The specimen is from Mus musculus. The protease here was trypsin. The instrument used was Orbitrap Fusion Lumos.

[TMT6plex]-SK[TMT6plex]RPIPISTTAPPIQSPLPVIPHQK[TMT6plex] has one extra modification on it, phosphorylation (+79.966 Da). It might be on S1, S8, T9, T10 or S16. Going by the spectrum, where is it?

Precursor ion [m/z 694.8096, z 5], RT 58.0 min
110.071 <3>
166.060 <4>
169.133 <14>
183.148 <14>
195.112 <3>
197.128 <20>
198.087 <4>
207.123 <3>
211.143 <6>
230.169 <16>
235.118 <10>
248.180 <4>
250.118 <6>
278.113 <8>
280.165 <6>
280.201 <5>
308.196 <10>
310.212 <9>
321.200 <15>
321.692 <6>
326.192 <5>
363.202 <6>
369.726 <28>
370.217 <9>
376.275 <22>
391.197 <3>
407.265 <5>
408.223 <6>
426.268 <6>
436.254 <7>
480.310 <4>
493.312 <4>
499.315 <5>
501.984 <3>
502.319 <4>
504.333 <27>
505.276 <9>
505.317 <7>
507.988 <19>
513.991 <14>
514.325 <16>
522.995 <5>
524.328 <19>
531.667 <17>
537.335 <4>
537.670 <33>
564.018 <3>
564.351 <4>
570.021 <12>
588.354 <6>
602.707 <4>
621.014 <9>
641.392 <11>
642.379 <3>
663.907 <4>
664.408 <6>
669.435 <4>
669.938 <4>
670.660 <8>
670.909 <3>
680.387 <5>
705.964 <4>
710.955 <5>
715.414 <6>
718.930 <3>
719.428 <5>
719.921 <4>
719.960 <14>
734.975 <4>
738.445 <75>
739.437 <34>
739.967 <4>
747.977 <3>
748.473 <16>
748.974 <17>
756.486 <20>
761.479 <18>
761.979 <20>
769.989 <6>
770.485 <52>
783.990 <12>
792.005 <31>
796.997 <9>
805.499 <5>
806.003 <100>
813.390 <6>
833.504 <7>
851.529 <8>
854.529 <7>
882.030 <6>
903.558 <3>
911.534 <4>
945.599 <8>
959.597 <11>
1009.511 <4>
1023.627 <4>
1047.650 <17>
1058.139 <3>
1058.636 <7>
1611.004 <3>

The modification is assigned to S16: [TMT6plex]-SK[TMT6plex]RPIPISTTAPPIQS[Phospho]PLPVIPHQK[TMT6plex]. Localization to S16 is in line with b11(3+) at 537.670, b10(2+) at 770.485 and b11(2+) at 806.003; localization to T10 is not. Placement on S16 fits b11(3+) at 537.670, b10(2+) at 770.485 and b11(2+) at 806.003; placement on T9 does not. S16, not S8, is consistent with b11(3+) at 537.670, b10(2+) at 770.485 and b11(2+) at 806.003.

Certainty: near certain, 99%
Fragment assignments:
mz,ion
376.275,y1
504.333,y2
641.392,y3
321.200,y3(2+)
738.445,y4
369.726,y4(2+)
851.529,y5
426.268,y5(2+)
1047.650,y7
524.328,y7(2+)
669.435,b8(2+)
719.960,b9(2+)
480.310,b9(3+)
770.485,b10(2+)
513.991,b10(3+)
1611.004,b11
806.003,b11(2+)
537.670,b11(3+)
854.529,b12(2+)
570.021,b12(3+)
959.597,b14(2+)
1023.627,b15(2+)
911.534,b21(3+)
663.907,y10-H3PO4(2+)
710.955,b9-H2O(2+)
761.479,b10-H2O(2+)
796.997,b11-H2O(2+)
1058.139,b16-H3PO4(2+)
169.133,int. PV-CO
183.148,int. PI-CO
195.112,int. PP
197.128,int. PV
207.123,int. PH-CO
211.143,int. PI
235.118,int. PH
308.196,int. PIP
310.212,int. LPV
407.265,int. PLPV
436.254,int. PPIQ
110.071,Imm-H
230.169,cleaved tag
514.325,b10(3+) 13C
664.408,y10-H3PO4(2+) 13C
669.938,b8(2+) 13C
761.979,b10-H2O(2+) 13C
1058.636,b16-H3PO4(2+) 13C